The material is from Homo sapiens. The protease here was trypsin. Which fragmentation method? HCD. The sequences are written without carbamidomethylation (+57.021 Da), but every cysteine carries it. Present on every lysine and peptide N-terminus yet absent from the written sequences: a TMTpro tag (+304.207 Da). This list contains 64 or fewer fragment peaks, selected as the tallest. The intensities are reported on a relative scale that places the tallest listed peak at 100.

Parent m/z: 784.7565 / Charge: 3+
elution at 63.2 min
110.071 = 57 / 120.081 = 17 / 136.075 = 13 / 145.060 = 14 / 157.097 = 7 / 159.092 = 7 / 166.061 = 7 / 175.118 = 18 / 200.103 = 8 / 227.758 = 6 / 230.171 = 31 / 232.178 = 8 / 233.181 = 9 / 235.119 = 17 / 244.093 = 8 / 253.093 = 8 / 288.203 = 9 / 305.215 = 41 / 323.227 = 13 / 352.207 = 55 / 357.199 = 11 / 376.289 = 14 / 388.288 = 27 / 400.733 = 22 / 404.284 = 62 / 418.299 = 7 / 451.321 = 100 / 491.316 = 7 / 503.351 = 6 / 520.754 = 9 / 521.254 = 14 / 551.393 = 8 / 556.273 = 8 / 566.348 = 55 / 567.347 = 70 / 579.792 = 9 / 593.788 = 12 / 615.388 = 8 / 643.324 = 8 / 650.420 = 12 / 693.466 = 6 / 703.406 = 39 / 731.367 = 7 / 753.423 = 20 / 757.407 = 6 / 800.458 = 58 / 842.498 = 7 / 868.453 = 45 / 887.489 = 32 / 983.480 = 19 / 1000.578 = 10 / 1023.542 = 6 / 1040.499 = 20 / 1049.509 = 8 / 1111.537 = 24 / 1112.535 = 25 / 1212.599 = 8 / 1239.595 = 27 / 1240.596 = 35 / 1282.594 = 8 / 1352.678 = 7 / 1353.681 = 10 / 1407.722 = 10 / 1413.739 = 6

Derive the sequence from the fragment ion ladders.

Taking the precursor at m/z 784.7565 with its charge of 3+, we get a neutral mass of 2351.248 Da.

y ions, from the C-terminus, starting at water plus a proton (19.018):
y1 451.321: +432.303 = K(+304.21)
y2 566.348: +115.027 = D
y3 703.406: +137.058 = H
y4 800.458: +97.052 = P
y5 887.489: +87.031 = S
y6 1000.578: +113.089 = L/I
Spacing between the final y ion and MH+: 1351.68 = a gap, not read here

From a start of one proton (1.007), the b ions read from the N-terminal end:
b1 404.284: +403.277 = V with the terminal +304.21
b2 567.347: +163.063 = Y
b3 753.423: +186.076 = W
b4 868.453: +115.030 = D
b5 983.480: +115.027 = tentatively D
b6 1040.499: +57.019 = G
b7 1111.537: +71.038 = A
b8 1239.595: +128.058 = Q
b9 1352.678: +113.083 = L/I

These steps get as far as VYWD(115.027 Da)GAQLLSPHDK, leaving the gaps open. Read L as L or I.

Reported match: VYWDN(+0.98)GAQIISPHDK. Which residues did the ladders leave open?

The gap of 115.027 is N(+0.98), calculated 115.027.
Calculated mass 2351.241 Da; observed 2351.248 Da.

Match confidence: 99%
Fragment assignments: 110.071 is imm H, 136.075 is imm Y, 159.092 is imm W, 200.103 is AQ internal, 235.119 is PH internal, 244.093 is N(+0.98)GA internal, 253.093 is HD internal, 305.215 is whole tag, 352.207 is y3++, 376.289 is a1, 400.733 is y4++, 404.284 is b1, 451.321 is y1, 566.348 is y2, 567.347 is b2, 703.406 is y3, 753.423 is b3, 800.458 is y4, 868.453 is b4, 887.489 is y5, 983.480 is b5, 1000.578 is y6, 1040.499 is b6, 1111.537 is b7, 1112.535 is b7 13C, 1239.595 is b8, 1240.596 is b8 13C, 1352.678 is b9, 1353.681 is b9 13C